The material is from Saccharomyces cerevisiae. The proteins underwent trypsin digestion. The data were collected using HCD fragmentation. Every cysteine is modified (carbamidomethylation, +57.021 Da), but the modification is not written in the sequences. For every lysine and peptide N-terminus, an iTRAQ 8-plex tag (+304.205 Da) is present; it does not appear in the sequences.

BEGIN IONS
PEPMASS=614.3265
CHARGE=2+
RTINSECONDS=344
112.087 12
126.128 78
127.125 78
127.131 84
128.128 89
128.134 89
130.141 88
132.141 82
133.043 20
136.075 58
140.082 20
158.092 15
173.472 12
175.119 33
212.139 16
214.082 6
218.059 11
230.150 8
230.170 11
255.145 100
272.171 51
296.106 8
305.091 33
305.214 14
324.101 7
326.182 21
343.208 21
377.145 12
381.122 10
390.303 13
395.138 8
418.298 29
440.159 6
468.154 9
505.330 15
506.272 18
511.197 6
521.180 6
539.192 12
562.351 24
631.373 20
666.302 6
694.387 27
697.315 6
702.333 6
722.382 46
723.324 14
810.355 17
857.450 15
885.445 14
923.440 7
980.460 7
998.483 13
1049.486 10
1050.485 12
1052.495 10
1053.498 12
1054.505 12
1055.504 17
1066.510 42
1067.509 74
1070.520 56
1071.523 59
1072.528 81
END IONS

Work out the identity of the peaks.
R-NH3 immonium (112.087), C(cam) immonium (133.043), Y immonium (136.075), y1-NH3 (158.092), y1 (175.119), y2-NH3 (255.145), y2 (272.171), SGC internal (305.091), intact tag (305.214), y3-NH3 (326.182), y3 (343.208), GCY internal (381.122), a1 (390.303), CYA internal (395.138), b1 (418.298), SGCY internal (468.154), b2 (505.330), y4 (506.272), b3 (562.351), y5 (666.302), a4 (694.387), b4 (722.382), y6 (723.324), y7 (810.355), a5 (857.450), b5 (885.445)

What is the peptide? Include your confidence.
LSGCYAPR, probability 0.99

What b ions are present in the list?
b1, b2, b3, b4 and b5.